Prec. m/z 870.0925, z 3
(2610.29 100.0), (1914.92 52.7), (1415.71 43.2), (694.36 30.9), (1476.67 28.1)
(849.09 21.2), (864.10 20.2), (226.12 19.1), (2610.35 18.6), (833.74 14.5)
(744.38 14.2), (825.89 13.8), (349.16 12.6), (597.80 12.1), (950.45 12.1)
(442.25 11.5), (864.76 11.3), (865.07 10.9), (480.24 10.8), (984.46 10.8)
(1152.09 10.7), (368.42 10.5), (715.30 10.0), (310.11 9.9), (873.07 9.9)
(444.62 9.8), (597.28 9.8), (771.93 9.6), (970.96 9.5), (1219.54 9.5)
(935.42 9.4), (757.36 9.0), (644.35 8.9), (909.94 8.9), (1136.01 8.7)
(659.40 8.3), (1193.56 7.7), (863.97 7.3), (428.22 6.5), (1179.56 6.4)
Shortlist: {"TVN(deam)GHAIPPAM(ox)SPDAPDYVQNVLGK": "tentative, 50%"}
Neutral mass: 2607.256 Da
Peak assignments:
1193.56 → b12
1415.71 → y13
1476.67 → b15
1914.92 → y18

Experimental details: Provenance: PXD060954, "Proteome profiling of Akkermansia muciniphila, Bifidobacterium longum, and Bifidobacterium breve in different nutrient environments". The sample was obtained from Akkermansia muciniphila ATCC BAA-835. Conditions of this sample: strain: ATCC BAA-835; treatment: monoculture; medium: BHI base medium; material: cell pellet; time: 24 h. Protein digestion was performed with trypsin. The mass spectrometer used for acquisition was timsTOF Pro.